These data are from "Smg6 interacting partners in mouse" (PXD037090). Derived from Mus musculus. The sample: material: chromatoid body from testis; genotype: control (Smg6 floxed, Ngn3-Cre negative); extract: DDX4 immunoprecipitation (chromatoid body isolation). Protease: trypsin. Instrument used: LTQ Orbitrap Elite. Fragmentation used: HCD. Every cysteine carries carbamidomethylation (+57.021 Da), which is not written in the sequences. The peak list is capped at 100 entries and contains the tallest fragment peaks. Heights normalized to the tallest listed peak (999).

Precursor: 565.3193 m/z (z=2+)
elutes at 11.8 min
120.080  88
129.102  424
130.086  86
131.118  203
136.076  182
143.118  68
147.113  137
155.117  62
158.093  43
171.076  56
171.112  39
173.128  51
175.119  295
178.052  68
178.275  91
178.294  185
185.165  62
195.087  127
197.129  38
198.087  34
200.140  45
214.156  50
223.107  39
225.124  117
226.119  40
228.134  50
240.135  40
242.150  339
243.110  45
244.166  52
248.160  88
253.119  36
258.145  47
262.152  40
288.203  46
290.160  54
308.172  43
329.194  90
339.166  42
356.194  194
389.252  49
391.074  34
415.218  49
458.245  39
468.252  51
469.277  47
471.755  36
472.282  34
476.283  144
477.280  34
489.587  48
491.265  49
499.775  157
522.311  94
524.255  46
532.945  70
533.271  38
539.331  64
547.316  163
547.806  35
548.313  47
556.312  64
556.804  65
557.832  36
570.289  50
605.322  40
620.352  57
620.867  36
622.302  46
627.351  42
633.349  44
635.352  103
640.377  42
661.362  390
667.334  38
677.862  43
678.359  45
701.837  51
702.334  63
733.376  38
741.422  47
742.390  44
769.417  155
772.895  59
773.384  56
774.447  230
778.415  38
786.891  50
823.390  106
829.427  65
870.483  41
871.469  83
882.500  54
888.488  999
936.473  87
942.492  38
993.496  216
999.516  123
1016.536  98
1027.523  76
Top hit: IQNLNASTIR
ID confidence: 99%
Alternative assignments: none in contention
Modified residues: none | Chemical formula: C47H84N16O16 | Theoretical neutral mass: 1128.6251 Da | Source protein: F-box/WD repeat-containing protein 5 (Fbxw5, Q9QXW2) | Residues: 241-250 | Neutral mass: 1128.624 Da
Peak labels: 888.49 -> y8+, 661.36 -> y6+, 242.15 -> b2+, 175.12 -> y1+, 774.45 -> y7+, 356.19 -> b3+, 547.32 -> y5+, 499.78 -> y9-H2O++, 476.28 -> y4+, 999.52 -> y9-NH3+, 225.12 -> b2-NH3+, 871.47 -> y8-NH3+, 556.80 -> precursor-NH3++, 556.31 -> precursor-H2O++, 228.13 -> int NL, 214.16 -> a2+, 389.25 -> y3+, 469.28 -> b4+, 288.20 -> y2+, 243.11 -> int QN, 200.14 -> int NL-CO, 158.09 -> y1-NH3+, 339.17 -> b3-NH3+, 870.48 -> y8-H2O+
Likely co-fragmented peptide: HGINCFINR, 2+, precursor 565.78. Ions: 195.09 -> b2+, 308.17 -> b3+, 823.39 -> y6+, 936.47 -> y7+, 993.50 -> y8+